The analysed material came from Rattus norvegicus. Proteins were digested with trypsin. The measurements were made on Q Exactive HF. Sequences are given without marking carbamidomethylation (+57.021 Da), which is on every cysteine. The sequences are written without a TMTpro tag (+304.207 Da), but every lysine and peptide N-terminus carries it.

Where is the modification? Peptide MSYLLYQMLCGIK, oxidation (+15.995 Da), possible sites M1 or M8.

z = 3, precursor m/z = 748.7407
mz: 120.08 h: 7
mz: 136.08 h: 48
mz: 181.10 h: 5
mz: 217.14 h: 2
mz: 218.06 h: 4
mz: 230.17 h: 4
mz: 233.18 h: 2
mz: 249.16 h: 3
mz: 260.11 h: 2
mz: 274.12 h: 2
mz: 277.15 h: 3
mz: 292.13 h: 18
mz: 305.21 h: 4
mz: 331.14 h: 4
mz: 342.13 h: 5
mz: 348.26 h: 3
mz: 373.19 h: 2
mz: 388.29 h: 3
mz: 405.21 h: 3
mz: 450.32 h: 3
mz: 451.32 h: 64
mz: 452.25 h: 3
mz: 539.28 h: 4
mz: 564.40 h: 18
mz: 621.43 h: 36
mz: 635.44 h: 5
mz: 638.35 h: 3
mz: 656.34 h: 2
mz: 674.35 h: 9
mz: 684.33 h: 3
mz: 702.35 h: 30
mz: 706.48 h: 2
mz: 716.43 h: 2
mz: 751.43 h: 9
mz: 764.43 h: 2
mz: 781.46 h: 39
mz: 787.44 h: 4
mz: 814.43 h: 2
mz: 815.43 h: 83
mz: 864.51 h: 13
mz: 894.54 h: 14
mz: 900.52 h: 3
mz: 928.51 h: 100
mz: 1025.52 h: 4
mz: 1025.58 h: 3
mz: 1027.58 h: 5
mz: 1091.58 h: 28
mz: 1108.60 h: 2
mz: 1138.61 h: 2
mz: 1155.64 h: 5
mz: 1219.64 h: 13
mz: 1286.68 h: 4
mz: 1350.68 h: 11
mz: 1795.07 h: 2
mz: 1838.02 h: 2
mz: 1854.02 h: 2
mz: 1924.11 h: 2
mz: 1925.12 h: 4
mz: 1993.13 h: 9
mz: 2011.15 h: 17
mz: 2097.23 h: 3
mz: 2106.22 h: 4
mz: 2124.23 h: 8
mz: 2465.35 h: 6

The modification is assigned to M1: M(+15.99)SYLLYQMLCGIK. What is seen for b3 at 702.35, b4 at 815.43 and b5 at 928.51 fits M1 and does not fit M8.

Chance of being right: 0.99
Interpreted peaks:
Imm-Y	136.08
internal CG	218.06
internal YL-28	249.16
internal QM	260.11
internal LC	274.12
internal YL	277.15
internal YQ	292.13
whole tag	305.21
internal LCG	331.14
internal QML	373.19
internal LYQ	405.21
y1	451.32
b1	452.25
b2	539.28
y2	564.40
y3	621.43
b3-64	638.35
a3	674.35
b3-18	684.33
b3	702.35
b4-64	751.43
y4-17	764.43
y4	781.46
a4	787.44
b4	815.43
b5-64	864.51
y5	894.54
a5	900.52
b5	928.51
y6	1025.58
b6-64	1027.58
b6	1091.58
b7-64	1155.64
b7	1219.64
b8-64	1286.68
b8	1350.68